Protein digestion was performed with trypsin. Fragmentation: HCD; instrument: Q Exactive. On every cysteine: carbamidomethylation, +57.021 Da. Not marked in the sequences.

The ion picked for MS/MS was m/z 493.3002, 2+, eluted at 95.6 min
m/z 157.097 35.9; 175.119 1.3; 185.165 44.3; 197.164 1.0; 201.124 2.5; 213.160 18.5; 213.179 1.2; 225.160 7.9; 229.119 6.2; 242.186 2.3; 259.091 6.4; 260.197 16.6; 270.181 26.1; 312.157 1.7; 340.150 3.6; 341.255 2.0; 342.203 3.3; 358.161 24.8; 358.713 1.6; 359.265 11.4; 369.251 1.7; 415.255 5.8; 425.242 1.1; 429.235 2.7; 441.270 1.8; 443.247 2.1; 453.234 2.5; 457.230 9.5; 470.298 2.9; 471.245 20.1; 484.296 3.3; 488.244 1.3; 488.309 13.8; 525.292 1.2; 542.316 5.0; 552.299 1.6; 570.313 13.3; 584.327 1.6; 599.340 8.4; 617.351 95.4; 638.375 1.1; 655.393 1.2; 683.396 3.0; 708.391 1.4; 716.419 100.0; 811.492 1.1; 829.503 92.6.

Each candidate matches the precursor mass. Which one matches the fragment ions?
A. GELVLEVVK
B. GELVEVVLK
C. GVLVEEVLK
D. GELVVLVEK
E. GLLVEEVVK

Answer: C (GVLVEEVLK). Matched b and y ions: 0 for A, 2 for B, 11 for C, 1 for D and 0 for E.

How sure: firm
Fragment matches: b2 (157.097); int VL-CO (185.165); int VE-CO (201.124); int VL (213.160); int VE (229.119); a3 (242.186); int EE (259.091); y2 (260.197); b3 (270.181); int VEE-H2O (340.150); y3-H2O (341.255); int LVE (342.203); int VEE (358.161); y6++ (358.713); y3 (359.265); b4 (369.251); y7++ (415.255); int VLVE (441.270); int VEEV (457.230); y4-H2O (470.298); int LVEE (471.245); p-H2O++ (484.296); y4 (488.309); y5-H2O (599.340); y5 (617.351); b7-H2O (708.391); y6 (716.419); y7-H2O (811.492); y7 (829.503)